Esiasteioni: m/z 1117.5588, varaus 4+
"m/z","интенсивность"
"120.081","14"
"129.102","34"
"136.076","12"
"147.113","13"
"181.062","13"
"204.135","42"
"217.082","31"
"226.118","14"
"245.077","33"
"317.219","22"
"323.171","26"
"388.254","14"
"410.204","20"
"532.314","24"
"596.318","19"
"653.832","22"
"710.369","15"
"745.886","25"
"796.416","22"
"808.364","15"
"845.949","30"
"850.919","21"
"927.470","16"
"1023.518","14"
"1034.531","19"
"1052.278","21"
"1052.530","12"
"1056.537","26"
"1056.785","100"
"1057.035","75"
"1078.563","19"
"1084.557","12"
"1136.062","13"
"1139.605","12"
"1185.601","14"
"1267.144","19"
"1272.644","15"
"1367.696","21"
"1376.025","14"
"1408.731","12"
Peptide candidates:
1) DEPPQSPWDRVKDLATVYVDVLKDSGRDYVSQFEGSALGK, probable, 90%
Modifications: none | Calculated monoisotopic mass: 4466.2030 Da | Cleavages seen: 13 of 39 | Protein: Apolipoprotein A-I (APOA1, P02647) | Organism: Homo sapiens | Residues the ladder does not order: D1-E2, P4-V17, V21-D24, S25-V30, S31-E34, G35-S36
Annotation: y1+ = 147.113, y2+ = 204.135, y3+ = 317.219, y4+ = 388.254, y6+ = 532.314, y10+ = 1023.518, y16++ = 850.919, y20++ = 1078.563, y21++ = 1136.062, y22++ = 1185.601, y23++ = 1267.144, y37+++ = 1376.025, y38++++ = 1056.537, b2+ = 245.077, y1-H2O+ = 129.102, a2+ = 217.082, int. PPQ = 323.171, int. PPQS = 410.204, imm(F) = 120.081, imm(Y) = 136.076, y38++++ isotope = 1056.785, y38++++ 2nd isotope = 1057.035

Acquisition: Sample source (organism): Homo sapiens. Conditions of this sample: material: peripheral blood mononuclear cells; treatment: inflammatory stimulation; extract: cytoplasmic protein fraction; method: Q Exactive, shotgun LC-MS/MS. Fragmentation mode: HCD.